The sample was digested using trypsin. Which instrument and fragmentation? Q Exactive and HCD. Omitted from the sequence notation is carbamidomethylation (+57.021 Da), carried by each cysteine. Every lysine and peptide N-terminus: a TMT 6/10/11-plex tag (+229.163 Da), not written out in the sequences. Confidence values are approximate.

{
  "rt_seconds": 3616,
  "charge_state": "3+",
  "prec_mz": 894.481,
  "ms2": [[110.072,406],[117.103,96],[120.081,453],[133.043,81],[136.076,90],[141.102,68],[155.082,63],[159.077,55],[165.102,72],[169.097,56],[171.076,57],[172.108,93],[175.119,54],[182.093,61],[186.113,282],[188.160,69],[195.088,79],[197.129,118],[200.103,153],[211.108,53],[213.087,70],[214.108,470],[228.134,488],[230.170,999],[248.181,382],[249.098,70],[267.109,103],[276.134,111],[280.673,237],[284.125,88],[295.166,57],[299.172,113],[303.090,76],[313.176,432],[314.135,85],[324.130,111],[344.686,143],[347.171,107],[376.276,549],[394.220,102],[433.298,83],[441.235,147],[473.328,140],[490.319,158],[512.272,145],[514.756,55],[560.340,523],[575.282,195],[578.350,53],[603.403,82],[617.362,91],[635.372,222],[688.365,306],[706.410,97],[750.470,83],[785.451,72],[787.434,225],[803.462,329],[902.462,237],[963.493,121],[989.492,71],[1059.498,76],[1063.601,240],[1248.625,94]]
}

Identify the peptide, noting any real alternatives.
#1 ANCIVDSGTSAITVPTDFLNK (99%)

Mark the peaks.
immonium F	120.08
immonium C(cam)	133.04
tag ion	230.17
internal-PTD	314.14
y1	376.28
y2	490.32
b3	575.28
y3	603.40
b4	688.37
y4	750.47
b5	787.43
b6	902.46
b7	989.49
y7	1063.60

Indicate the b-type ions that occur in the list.
b3, b4, b5, b6 and b7.

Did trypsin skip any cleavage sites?
No missed cleavages.

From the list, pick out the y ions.
y1, y2, y3, y4 and y7.